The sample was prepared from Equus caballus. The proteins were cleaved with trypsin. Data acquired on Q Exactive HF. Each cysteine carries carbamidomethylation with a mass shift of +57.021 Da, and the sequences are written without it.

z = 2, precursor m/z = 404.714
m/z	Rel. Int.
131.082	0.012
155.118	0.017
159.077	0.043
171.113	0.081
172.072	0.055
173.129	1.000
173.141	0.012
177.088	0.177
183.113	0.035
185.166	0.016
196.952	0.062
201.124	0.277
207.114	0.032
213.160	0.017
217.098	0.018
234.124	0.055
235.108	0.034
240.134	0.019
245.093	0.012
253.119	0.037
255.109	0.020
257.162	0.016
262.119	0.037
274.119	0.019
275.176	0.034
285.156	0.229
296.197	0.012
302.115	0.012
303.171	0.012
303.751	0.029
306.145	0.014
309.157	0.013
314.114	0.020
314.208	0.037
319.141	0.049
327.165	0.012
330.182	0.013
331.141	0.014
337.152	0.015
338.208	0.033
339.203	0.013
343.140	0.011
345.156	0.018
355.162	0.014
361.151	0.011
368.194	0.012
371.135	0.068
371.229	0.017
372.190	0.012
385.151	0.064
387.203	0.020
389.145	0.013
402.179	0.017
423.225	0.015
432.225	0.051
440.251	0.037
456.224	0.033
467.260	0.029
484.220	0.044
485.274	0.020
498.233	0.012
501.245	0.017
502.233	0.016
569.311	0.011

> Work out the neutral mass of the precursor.
A neutral mass of 807.413 Da follows from (m/z − 1.00728) × 2.

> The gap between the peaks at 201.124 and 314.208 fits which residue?
Gap of 113.084 observed, consistent with residue mass 113.084 for leucine or isoleucine (L/I).

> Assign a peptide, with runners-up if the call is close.
TVLGNFSA
Reliability: 0.95

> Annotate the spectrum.
y2	177.088
b2	201.124
b3	314.208
b4	371.229
b5	485.274
y2-H2O	159.077
y3-H2O	306.145
b2-H2O	183.113
b3-H2O	296.197
b5-H2O	467.260
a2	173.129
internal LG	171.113
internal GN	172.072
internal VL-CO	185.166
internal FS-CO	207.114
internal VL	213.160
internal FS-H2O	217.098
internal NF-CO	234.124
internal FS	235.108
internal NF	262.119
internal LGN	285.156
internal GNF	319.141
internal LGNF	432.225

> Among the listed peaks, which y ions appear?
y2.

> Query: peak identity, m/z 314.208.
m/z 314.208 is due to b3, that is, the first 3 residues (TVL), charge 1+.

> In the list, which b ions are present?
b2, b3, b4 and b5.

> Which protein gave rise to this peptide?
Albumin (ALB, P35747), residues 569 to 576.